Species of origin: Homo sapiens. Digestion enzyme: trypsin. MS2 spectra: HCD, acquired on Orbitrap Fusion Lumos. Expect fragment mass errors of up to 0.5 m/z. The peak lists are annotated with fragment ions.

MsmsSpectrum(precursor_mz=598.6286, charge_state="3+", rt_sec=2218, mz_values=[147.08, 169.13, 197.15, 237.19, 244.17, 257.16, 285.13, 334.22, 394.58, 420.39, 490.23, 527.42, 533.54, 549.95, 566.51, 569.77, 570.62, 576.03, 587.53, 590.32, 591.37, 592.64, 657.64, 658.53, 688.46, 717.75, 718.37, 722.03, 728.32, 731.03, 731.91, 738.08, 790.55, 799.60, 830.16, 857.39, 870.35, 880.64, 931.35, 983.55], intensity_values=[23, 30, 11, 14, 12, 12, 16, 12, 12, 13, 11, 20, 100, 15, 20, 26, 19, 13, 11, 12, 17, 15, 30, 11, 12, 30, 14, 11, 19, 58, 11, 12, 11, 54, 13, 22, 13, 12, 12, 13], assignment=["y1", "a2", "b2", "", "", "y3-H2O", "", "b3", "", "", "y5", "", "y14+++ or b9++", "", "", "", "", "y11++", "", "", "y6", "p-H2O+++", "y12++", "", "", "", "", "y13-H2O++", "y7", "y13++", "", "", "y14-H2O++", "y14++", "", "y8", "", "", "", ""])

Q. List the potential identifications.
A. PVHFYGHVEHTSQGAK
Est. probability: 0.99
Lower-ranked matches: -

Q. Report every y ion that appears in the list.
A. y1, y5, y6, y7, y8, y11, y12, y13 and y14.

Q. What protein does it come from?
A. Glycogen phosphorylase, muscle form (PYGM, P11217), residues 200 to 215.